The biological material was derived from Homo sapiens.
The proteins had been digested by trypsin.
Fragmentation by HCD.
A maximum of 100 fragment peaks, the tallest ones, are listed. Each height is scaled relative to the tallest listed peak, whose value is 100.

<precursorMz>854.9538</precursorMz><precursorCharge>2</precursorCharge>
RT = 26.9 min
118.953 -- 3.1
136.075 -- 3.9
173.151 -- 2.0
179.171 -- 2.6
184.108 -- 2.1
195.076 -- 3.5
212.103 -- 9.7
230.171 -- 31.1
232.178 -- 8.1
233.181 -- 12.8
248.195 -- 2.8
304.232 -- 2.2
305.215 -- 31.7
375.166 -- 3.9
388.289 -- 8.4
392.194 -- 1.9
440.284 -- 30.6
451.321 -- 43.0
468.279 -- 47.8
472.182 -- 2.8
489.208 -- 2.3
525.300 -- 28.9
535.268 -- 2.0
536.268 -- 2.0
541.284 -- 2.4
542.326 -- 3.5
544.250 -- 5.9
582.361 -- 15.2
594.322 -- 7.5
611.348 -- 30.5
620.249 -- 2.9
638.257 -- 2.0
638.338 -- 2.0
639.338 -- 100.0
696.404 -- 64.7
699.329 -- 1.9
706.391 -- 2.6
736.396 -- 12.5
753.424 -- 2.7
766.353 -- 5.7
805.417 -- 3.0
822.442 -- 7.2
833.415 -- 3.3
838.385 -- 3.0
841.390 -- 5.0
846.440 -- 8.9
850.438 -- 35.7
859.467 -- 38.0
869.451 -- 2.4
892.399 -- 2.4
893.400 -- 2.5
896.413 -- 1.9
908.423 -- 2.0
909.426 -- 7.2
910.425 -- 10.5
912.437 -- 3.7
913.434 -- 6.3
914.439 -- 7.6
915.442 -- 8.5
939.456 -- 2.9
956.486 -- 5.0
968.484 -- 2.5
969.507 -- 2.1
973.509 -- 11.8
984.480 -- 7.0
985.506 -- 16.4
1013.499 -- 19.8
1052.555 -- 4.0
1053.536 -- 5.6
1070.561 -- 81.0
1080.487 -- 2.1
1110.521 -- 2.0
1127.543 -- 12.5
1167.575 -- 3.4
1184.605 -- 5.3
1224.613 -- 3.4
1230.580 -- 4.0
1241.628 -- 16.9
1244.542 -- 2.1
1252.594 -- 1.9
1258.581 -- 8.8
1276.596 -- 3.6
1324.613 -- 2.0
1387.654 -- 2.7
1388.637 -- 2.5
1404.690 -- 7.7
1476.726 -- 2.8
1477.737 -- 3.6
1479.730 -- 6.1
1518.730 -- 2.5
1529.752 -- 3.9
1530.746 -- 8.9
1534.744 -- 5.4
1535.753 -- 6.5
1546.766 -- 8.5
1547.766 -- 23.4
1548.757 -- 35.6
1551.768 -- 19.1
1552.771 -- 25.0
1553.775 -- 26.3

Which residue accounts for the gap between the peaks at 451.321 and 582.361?
The gap is 131.040, which matches methionine (M), residue mass 131.040.

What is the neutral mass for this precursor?
1707.893 Da. Working: subtract the proton mass 1.00728 from the m/z, then multiply by 2.

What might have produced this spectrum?
(+304.21)-YGNPNYGGMK(+304.21)
Chance of being right: 99%
Also possible: n/a

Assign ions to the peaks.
[(136.075, "immonium Y"), (184.108, "internal-NP-28"), (212.103, "internal-NP"), (305.215, "tag ion"), (375.166, "internal-PNY"), (440.284, "a1"), (451.321, "y1"), (468.279, "b1"), (489.208, "internal-NPNY"), (525.300, "b2"), (582.361, "y2"), (611.348, "a3"), (620.249, "internal-PNYGGM"), (639.338, "b3"), (696.404, "y4"), (736.396, "b4"), (822.442, "a5"), (833.415, "b5-17"), (846.440, "parent-17^2"), (850.438, "b5"), (859.467, "y5"), (956.486, "y6-17"), (973.509, "y6"), (985.506, "a6"), (1013.499, "b6"), (1053.536, "y7-17"), (1070.561, "y7"), (1110.521, "b8-17"), (1127.543, "b8"), (1167.575, "y8-17"), (1184.605, "y8"), (1241.628, "y9"), (1258.581, "b9")]

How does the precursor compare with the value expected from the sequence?
The calculated value is m/z 854.9523, and the resulting error is +1.8 ppm.

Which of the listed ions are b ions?
b1, b2, b3, b4, b5, b6, b8 and b9.

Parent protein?
Nuclear cap-binding protein subunit 3 (NCBP3, Q53F19), residues 283 to 292.

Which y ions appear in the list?
y1, y2, y4, y5, y6, y7, y8 and y9.